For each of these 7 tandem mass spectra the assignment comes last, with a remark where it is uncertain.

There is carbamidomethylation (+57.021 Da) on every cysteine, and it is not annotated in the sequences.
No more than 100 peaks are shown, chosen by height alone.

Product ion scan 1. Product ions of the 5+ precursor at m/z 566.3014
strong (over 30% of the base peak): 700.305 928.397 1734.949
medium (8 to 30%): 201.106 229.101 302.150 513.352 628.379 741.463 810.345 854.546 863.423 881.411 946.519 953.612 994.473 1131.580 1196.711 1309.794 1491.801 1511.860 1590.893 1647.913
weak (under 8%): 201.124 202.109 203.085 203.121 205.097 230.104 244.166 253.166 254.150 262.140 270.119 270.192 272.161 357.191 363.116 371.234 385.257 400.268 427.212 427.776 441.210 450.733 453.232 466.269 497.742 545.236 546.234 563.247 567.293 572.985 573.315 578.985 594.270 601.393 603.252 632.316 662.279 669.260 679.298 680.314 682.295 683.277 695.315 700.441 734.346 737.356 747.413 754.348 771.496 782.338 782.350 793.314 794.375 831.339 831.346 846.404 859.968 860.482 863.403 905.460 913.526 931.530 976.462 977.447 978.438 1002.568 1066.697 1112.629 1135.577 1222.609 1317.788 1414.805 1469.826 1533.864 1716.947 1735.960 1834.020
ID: ALTDKGYNMVSGGTDNHLVLLDLRPK
Confidence in the match: very strong
Formula: C123H203N35O39S
Protein match: glycine hydroxymethyltransferase (NEMVEDRAFT_v1g184037, A7S060)
Taxon: Nematostella vectensis
Order taken from the database: A1-N8, T14-D15, N16-H17, P25-K26
Peak assignments:
y2+ 244.166
y6++ 371.234
y3+ 400.268
y7++ 427.776
b9++ 497.742
y4+ 513.352
y16+++ 578.985
y5+ 628.379
y6+ 741.463
b8-NH3+ 846.404
y7+ 854.546
b8+ 863.423
y8+ 953.612
b9-H2O+ 976.462
b9-NH3+ 977.447
b9+ 994.473
y9+ 1066.697
y11+ 1317.788
y12-H2O+ 1414.805
y13+ 1533.864
y14+ 1590.893
y15+ 1647.913
y16-H2O+ 1716.947
y16+ 1734.949
y16+ M+1 1735.960
y17+ 1834.020

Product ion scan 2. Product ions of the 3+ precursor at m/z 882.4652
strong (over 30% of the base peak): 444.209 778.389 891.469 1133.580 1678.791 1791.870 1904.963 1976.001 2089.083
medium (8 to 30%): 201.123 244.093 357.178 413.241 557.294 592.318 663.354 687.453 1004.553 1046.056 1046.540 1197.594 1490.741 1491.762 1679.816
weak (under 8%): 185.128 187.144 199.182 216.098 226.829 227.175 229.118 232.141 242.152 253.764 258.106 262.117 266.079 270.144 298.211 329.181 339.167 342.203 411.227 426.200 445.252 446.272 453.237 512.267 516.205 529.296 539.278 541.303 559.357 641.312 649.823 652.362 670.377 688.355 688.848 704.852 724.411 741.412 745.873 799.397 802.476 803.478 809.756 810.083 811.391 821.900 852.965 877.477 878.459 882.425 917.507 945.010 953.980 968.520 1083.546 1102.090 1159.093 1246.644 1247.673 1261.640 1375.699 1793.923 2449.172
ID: SLQDIIAILGMDELSEDDKLTVAR
Confidence in the match: very strong
Formula: C113H193N29O41S
Protein match: ATP synthase subunit beta (NEMVEDRAFT_v1g230667, A7SPP0)
Taxon: Nematostella vectensis
Order taken from the database: S1-L2, E13-L14, T21-R24
Peak assignments:
IA internal 185.128
II-CO internal 199.182
b2+ 201.123
QD-CO internal 216.098
II internal 227.175
DI internal 229.118
LQ internal 242.152
QD internal 244.093
IIA internal 298.211
b3+ 329.181
DII internal 342.203
LQD internal 357.178
DIIA internal 413.241
b4-H2O+ 426.200
b4+ 444.209
y4+ 446.272
a5+ 529.296
b5-H2O+ 539.278
b5+ 557.294
y5+ 559.357
b6-H2O+ 652.362
b6+ 670.377
y6+ 687.453
y12++ 688.355
b7+ 741.412
y13++ 745.873
y7+ 802.476
y14++ 811.391
y8+ 917.507
y9+ 1046.540
y10+ 1133.580
y21++ 1159.093
y12+ 1375.699
y13+ 1490.741
y15+ 1678.791
y16+ 1791.870
y17+ 1904.963
y18+ 1976.001
y19+ 2089.083

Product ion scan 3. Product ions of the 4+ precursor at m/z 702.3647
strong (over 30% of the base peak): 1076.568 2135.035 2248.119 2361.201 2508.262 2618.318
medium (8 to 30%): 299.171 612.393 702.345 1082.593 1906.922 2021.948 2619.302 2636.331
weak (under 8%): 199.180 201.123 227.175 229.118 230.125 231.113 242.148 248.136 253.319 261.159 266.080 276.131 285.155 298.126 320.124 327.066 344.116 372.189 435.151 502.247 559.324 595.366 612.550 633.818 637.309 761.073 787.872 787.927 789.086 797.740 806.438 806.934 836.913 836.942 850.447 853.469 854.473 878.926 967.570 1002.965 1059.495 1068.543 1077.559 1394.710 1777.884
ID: GLQFLILDEADRMLDMGFEPAIRR
Confidence in the match: strong
Formula: C124H200N34O36S2
Order taken from the database: G1-L2, A10-D15, M16-E19, P20-R24
Peak assignments:
LI-CO internal 199.180
LD-CO internal 201.123
LI internal 227.175
LD internal 229.118
LQ internal 242.148
FL internal 261.159
b3+ 299.171
b5+ 559.324
y5-NH3+ 595.366
y5+ 612.393
y17-NH3++ 1002.965
y9+ 1076.568
b10-H2O+ 1082.593
y15+ 1777.884
y16+ 1906.922
y17+ 2021.948
y18+ 2135.035
y19+ 2248.119
y20+ 2361.201
y21+ 2508.262
y22-H2O+ 2618.318
y22-H2O+ M+1 2619.302
y22+ 2636.331

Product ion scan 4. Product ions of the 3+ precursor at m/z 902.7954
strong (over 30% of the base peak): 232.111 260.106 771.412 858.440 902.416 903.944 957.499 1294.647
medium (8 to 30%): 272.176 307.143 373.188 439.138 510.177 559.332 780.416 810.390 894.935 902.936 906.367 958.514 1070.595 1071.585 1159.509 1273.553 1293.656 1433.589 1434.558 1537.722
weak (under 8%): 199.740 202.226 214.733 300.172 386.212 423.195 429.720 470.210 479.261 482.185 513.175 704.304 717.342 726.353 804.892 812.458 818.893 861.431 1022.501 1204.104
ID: WIKENVHDWQNSVIVSPDAGGAKR
Confidence in the match: strong
Formula: C120H184N36O36
Protein match: ribose-phosphate diphosphokinase (NEMVEDRAFT_v1g180130, A7RNC7)
Taxon: Nematostella vectensis
Order taken from the database: W1-I2, K3-D8, W9-S12, P17-D18, A19-R24
Peak assignments:
a2+ 272.176
b2+ 300.172
y8++ 386.212
y9++ 429.720
y10++ 479.261
y6+ 559.332
b11-NH3++ 717.342
y8+ 771.412
b13-NH3++ 810.390
b13++ 818.893
y9+ 858.440
y10+ 957.499
b8+ 1022.501
y11+ 1070.595
y22++ 1204.104
b12+ 1537.722

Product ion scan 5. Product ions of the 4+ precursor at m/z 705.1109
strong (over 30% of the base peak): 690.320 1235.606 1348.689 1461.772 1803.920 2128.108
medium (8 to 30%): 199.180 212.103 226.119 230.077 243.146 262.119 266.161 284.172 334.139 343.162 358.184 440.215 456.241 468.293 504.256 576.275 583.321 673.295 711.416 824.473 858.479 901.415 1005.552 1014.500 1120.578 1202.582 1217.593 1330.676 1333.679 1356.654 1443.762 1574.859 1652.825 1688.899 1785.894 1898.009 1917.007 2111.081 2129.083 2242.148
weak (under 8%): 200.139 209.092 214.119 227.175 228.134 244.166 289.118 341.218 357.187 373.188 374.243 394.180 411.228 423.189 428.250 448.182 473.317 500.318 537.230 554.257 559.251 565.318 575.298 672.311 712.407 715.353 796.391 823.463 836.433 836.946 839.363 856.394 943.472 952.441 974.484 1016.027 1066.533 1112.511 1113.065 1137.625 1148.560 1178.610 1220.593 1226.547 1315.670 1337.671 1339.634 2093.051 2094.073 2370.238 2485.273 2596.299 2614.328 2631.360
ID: DAFNKNPNLDNLLLDDFFKDAIHK
Confidence in the match: very strong
Formula: C128H193N33O39
Order taken from the database: D1-A2, A21-I22, H23-K24
Peak assignments:
LL-CO internal 199.180
NL-CO internal 200.139
NP internal 212.103
LL internal 227.175
NL internal 228.134
DN internal 230.077
NK internal 243.146
FN internal 262.119
y2-H2O+ 266.161
y2+ 284.172
b3+ 334.139
NLL internal 341.218
NLD internal 343.162
NKN internal 357.187
KDAI internal 428.250
PNLD internal 440.215
b4+ 448.182
LDNL internal 456.241
y4+ 468.293
FNKN internal 504.256
PNLDN internal 554.257
b5-NH3+ 559.251
b5+ 576.275
y5+ 583.321
b6-H2O+ 672.311
b6-NH3+ 673.295
b6+ 690.320
y6+ 711.416
y14-NH3++ 836.433
y7+ 858.479
b8+ 901.415
y8+ 1005.552
b9+ 1014.500
y17++ 1016.027
y19-NH3++ 1113.065
y9+ 1120.578
b21-NH3++ 1202.582
y10-H2O+ 1217.593
b11-NH3+ 1226.547
y10+ 1235.606
y11-H2O+ 1330.676
b12-NH3+ 1339.634
y11+ 1348.689
b12+ 1356.654
y12-H2O+ 1443.762
y12+ 1461.772
y13+ 1574.859
y14+ 1688.899
y15+ 1803.920
y16+ 1917.007
y18-NH3+ 2111.081
y18+ 2128.108
y19+ 2242.148
y20+ 2370.238
y22-NH3+ 2614.328
y22+ 2631.360

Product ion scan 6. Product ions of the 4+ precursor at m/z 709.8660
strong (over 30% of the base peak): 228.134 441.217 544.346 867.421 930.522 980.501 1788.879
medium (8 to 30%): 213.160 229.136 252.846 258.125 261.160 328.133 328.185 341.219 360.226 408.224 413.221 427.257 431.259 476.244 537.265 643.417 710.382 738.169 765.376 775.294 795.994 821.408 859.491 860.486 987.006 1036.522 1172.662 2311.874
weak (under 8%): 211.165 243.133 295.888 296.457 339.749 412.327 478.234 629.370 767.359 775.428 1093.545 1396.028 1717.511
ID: LVDVSYGGENGFNQAIELASEVLANVK
Confidence in the match: strong
Formula: C125H198N32O43
Protein match: Eukaryotic peptide chain release factor subunit 1 (NEMVEDRAFT_v1g185421, A7S428)
Taxon: Nematostella vectensis
Order taken from the database: L1-V2, S5-I16, E17-L18, S20-E21, N25-K27
Peak assignments:
b2+ 213.160
b3+ 328.185
y3+ 360.226
b4+ 427.257
y4+ 431.259
y5+ 544.346
y6+ 643.417
y8+ 859.491
y9+ 930.522
y11+ 1172.662

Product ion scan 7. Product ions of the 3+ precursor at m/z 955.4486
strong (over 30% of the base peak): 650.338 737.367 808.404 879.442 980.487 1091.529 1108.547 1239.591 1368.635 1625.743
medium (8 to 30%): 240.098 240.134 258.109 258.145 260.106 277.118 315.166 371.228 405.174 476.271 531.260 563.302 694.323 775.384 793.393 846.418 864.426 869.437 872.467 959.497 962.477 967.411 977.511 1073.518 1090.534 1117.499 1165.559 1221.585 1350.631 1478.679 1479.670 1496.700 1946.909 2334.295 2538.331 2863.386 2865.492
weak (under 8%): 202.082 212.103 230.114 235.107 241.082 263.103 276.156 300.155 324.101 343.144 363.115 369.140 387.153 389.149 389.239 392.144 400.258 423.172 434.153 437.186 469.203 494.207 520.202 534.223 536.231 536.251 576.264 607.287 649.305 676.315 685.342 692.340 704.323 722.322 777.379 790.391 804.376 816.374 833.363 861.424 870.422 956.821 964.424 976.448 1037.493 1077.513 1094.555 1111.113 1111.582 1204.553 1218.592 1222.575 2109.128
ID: EKLCYVALDFEQEMQTAASSSSIEK
Confidence in the match: weak
Alternative assignments: EKLCYVALDFEQEMQTAASSSSLEK, weak; EKLCYVALDEFQEMQTAASSSSIEK, very weak
Peak assignments for the first candidate:
QT-H2O internal 212.103
QT internal 230.114
DF-CO internal 235.107
EQ-H2O internal 240.098
b2-H2O+ 240.134
EQ internal 258.109
b2+ 258.145
MQ internal 260.106
DF internal 263.103
y2+ 276.156
FE internal 277.118
ALD internal 300.155
CY internal 324.101
EQE-H2O internal 369.140
b3+ 371.228
EQE internal 387.153
QEM internal 389.149
y3+ 389.239
DFE internal 392.144
FEQ internal 405.174
CYV internal 423.172
LCY internal 437.186
y4+ 476.271
CYVA internal 494.207
DFEQ internal 520.202
b4+ 531.260
LCYV internal 536.251
y5+ 563.302
y6+ 650.338
b5-H2O+ 676.315
b5+ 694.323
y7+ 737.367
b6-H2O+ 775.384
y8-H2O+ 790.391
b6+ 793.393
b13-H2O++ 804.376
y8+ 808.404
b7-H2O+ 846.418
y9-H2O+ 861.424
b7+ 864.426
y9+ 879.442
b8-H2O+ 959.497
y10-H2O+ 962.477
b8+ 977.511
y10+ 980.487
y11-H2O+ 1090.534
y11-NH3+ 1091.529
y11+ 1108.547
b10-H2O+ 1221.585
b11-H2O+ 1350.631
b12+ 1496.700
b13+ 1625.743

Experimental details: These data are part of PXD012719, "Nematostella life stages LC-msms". The biological source of the sample is Nematostella vectensis. Proteins were proteolysed with trypsin. MS instrument: Q Exactive. The software merged each recognised isotope cluster into one peak at charge 1.